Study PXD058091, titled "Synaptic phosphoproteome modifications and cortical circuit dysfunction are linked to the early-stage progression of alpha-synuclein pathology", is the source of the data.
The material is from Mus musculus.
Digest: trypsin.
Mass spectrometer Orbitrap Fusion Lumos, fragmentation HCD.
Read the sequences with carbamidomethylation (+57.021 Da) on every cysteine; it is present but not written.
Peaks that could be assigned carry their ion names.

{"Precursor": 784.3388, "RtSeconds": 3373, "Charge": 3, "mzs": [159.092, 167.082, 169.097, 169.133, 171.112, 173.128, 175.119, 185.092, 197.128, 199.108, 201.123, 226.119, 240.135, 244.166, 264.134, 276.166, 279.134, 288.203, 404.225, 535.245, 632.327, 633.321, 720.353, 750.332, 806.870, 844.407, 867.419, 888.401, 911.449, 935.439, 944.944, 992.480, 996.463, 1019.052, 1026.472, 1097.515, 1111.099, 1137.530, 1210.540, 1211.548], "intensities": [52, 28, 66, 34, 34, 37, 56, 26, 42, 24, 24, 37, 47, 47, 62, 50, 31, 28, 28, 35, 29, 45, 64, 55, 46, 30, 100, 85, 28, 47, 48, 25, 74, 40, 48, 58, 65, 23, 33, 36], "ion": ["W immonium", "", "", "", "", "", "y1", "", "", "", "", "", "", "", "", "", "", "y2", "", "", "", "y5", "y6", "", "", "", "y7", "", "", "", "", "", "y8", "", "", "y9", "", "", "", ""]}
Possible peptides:
1) SDKGHSPEDDWTEFSSEEIR	high, 90%
Modified residues: none; Chemical formula: C99H143N27O40; Calculated monoisotopic mass: 2349.9986 Da; Precursor error: -1.7 ppm; Share of listed intensity explained: 27%; Cleavages seen: 7 of 19; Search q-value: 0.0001; Protein match: 480-kDa ankyrinG (Ank3, W6PPR4); Measured neutral mass: 2349.995 Da; Residues whose order the peaks leave open: S1-W11, S16-E18